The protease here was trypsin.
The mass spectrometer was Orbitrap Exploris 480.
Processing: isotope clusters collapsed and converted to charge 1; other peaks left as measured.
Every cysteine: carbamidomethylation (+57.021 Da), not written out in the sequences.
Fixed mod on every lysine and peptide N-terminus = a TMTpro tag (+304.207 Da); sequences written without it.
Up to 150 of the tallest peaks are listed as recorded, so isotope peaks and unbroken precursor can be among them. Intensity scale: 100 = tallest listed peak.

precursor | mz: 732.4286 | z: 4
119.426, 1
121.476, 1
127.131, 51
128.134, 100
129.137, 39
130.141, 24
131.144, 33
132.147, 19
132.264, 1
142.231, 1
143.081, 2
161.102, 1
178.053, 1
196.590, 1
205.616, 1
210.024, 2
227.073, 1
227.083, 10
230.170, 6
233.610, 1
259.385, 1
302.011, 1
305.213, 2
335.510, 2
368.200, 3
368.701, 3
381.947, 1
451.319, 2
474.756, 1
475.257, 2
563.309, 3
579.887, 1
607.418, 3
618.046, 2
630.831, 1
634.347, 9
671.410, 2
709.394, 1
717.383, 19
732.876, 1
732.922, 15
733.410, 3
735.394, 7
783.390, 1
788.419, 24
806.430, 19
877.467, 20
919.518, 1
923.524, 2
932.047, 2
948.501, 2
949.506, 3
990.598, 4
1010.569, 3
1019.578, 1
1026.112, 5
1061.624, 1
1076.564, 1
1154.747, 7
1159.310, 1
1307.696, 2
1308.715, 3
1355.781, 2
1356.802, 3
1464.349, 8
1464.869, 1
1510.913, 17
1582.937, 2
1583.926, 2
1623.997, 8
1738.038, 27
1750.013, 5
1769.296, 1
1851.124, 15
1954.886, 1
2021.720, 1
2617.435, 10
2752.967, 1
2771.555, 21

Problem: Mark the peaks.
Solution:
| m/z | ion |
|---|---|
| 128.134 | reporter ion |
| 127.131 | reporter ion |
| 129.137 | reporter ion |
| 131.144 | reporter ion |
| 1738.038 | y_10 |
| 130.141 | reporter ion |
| 788.419 | b_6-H2O |
| 877.467 | b_7 |
| 717.383 | b_5-H2O |
| 806.430 | b_6 |
| 132.147 | reporter ion |
| 1510.913 | y_8 |
| 1851.124 | y_11 |
| 634.347 | b_4 |
| 1623.997 | y_9 |
| 1154.747 | y_4 |
| 735.394 | b_5 |
| 607.418 | y_2 |
| 563.309 | b_3 |
| 948.501 | b_8 |
| 305.213 | intact tag |
| 143.081 | internal AA |
| 451.319 | y_1 |
| 1076.564 | b_9 |

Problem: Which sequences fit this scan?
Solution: NSGATAAAQINIGIADKDRK, 99%

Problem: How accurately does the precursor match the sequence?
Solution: Compared with the calculated m/z (732.4277), the error amounts to +1.2 ppm.

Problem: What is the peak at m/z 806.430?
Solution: m/z 806.430 is labelled b_6, which refers to the first 6 residues (NSGATA), charge 1+.

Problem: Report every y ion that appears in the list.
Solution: y1, y2, y4, y8, y9, y10 and y11.

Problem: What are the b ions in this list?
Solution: b3, b4, b5, b6, b7, b8 and b9.